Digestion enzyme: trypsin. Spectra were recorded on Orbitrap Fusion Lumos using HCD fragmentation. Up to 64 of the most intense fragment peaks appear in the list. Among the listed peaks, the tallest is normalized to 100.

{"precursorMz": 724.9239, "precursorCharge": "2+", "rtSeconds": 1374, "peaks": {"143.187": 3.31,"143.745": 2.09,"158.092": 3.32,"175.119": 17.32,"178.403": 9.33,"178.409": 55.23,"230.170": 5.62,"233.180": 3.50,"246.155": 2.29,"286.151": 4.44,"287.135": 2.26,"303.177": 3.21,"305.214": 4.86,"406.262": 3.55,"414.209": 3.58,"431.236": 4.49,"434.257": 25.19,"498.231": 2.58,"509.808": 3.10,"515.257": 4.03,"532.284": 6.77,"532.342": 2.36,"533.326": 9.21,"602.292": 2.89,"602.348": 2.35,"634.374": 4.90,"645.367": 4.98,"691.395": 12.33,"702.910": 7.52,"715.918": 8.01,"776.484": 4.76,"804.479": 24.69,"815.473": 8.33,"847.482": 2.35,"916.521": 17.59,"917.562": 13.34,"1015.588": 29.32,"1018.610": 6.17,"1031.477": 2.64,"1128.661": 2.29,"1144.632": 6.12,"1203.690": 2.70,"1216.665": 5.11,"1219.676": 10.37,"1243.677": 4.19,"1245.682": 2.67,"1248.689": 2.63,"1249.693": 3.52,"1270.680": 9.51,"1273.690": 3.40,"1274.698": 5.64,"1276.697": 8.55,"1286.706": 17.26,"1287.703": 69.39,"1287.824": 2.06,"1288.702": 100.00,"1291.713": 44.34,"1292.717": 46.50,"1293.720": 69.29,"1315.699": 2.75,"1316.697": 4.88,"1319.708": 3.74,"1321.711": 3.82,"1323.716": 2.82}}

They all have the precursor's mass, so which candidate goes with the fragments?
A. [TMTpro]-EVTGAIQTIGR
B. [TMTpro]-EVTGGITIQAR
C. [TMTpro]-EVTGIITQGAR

It is C, [TMTpro]-EVTGIITQGAR.

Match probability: 99%
Ion assignments:
  175.119 y1 +R
  246.155 y2 +A
  303.177 y3 +G
  431.236 y4 +Q
  532.284 y5 +T
  645.367 y6 +I
  815.473 y8 +GI
  916.521 y9 +T
  1015.588 y10 +V
  434.257 b1 +[TMTpro]-E
  533.326 b2 +V
  634.374 b3 +T
  691.395 b4 +G
  804.479 b5 +I
  917.562 b6 +I
  1018.610 b7 +T
  1203.690 b9 +QG
  158.092 y1-17
  286.151 y3-17
  414.209 y4-17
  515.257 y5-17
  1128.661 b8-18
  406.262 a1
  776.484 a5
  715.918 prec-18^2
  287.135 internal TQG
  305.214 intact tag